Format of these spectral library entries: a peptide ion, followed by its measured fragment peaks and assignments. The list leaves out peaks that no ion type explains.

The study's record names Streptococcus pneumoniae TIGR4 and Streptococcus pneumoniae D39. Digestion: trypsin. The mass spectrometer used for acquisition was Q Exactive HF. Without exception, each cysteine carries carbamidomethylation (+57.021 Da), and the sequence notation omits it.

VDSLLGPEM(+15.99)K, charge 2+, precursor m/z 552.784
86.097,604 = imm L/I
129.104,210 = y1-H2O
130.086,183 = y1-NH3
143.119,204 = int. LG-CO
171.113,208 = int. LG
187.109,404 = a2
201.123,465 = int. SL
215.104,574 = b2
230.150,266 = y2-CH4SO
277.087,186 = int. EM(+15.99)
284.128,831 = b3-H2O
294.148,310 = y2
298.142,225 = int. DSL-H2O
302.135,586 = b3
316.152,287 = int. DSL
397.202,285 = b4-H2O
513.268,926 = y5-CH4SO
520.242,298 = y4
577.267,999 = y5
690.347,382 = y6
Certainty: firm, 99%

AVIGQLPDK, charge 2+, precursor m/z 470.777
70.066,26 = imm P
72.081,395 = imm V
86.097,571 = imm L/I
101.071,72 = imm Q
129.102,56 = y1-H2O
130.086,27 = y1-NH3
143.118,999 = a2
147.113,104 = y1
171.113,355 = b2
186.087,96 = int. GQ
242.149,11 = int. QL
262.141,83 = y2
284.195,13 = b3
299.171,296 = int. IGQ
341.181,71 = y3-H2O
359.192,818 = y3
412.254,28 = int. IGQL
454.261,12 = y4-H2O
583.311,22 = y5-NH3
657.357,196 = y6
770.432,98 = y7
Certainty: firm, 99%